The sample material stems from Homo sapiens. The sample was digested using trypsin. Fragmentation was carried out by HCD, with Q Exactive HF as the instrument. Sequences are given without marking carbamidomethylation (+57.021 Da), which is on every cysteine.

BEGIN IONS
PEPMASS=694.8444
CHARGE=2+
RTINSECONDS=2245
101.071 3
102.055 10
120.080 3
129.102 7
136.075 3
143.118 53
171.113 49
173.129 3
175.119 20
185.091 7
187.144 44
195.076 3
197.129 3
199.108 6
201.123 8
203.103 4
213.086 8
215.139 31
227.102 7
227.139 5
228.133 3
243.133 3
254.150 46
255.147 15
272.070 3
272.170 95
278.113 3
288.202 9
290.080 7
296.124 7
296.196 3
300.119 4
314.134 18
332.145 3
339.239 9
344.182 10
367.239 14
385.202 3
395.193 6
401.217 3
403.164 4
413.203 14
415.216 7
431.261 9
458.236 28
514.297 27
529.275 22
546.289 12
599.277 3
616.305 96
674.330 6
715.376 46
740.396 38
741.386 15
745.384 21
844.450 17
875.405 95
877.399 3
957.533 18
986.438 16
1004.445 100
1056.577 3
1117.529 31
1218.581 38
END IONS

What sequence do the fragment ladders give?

For precursor m/z 694.8444 and charge 2+: neutral mass 1387.674 Da.

Series: y; read from: C-terminus; start: water plus a proton (19.018):
y1 175.119: +156.101 = R
y2 272.170: +97.051 = P
y3 401.217: +129.047 = E
y4 458.236: +57.019 = G
y5 529.275: +71.039 = A
y6 616.305: +87.030 = S
y7 715.376: +99.071 = V
y8 875.405: +160.029 = C(+57.02)
y9 1004.445: +129.040 = E
y11 1218.581: +214.136 = perhaps L/I + T (order unknown)
From the final y ion to the whole peptide (MH+): 170.10 = perhaps A + V, or G + L/I (order unknown)

b series, read from the N-terminus, starting from a proton (1.007):
b2 171.113: +170.106 = perhaps A + V, or G + L/I (order unknown)
b(n) 514.297: +343.184 = a gap, not read here
b(n) 674.330: +160.033 = C(+57.02)
b(n) 1117.529: +443.199 = a gap, not read here
From: last b ion; to: whole peptide (MH+ - H2O); difference: 253.14 = perhaps P + R (order unknown)

That gives (170.106 Da)(214.136 Da)ECVSAGEPR; these steps do not settle the rest.

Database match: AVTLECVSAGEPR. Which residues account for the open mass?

170.106 = AV (calculated 170.106)
214.136 = TL (calculated 214.132)
Total: 1387.677 Da calculated, 1387.674 Da from the precursor.

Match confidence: 99%
Peak identities: 1004.45 (y9), 616.31 (y6), 272.17 (y2), 875.41 (y8), 143.12 (a2), 171.11 (b2), 715.38 (y7), 254.15 (b3-H2O), 187.14 (internal-TL-CO), 1218.58 (y11), 1117.53 (b11), 215.14 (internal-TL), 458.24 (y4), 514.30 (b5), 529.28 (y5), 175.12 (y1), 986.44 (y9-H2O), 255.15 (y2-NH3), 367.24 (b4-H2O), 102.06 (immonium E), 344.18 (internal-TLE), 201.12 (internal-VT), 227.10 (internal-EP), 290.08 (internal-EC), 674.33 (b6), 199.11 (internal-EP-CO), 403.16 (internal-LEC), 173.13 (internal-VT-CO), 243.13 (internal-LE), 401.22 (y3), 197.13 (internal-TL-H2O), 272.07 (internal-EC-H2O), 599.28 (y6-NH3)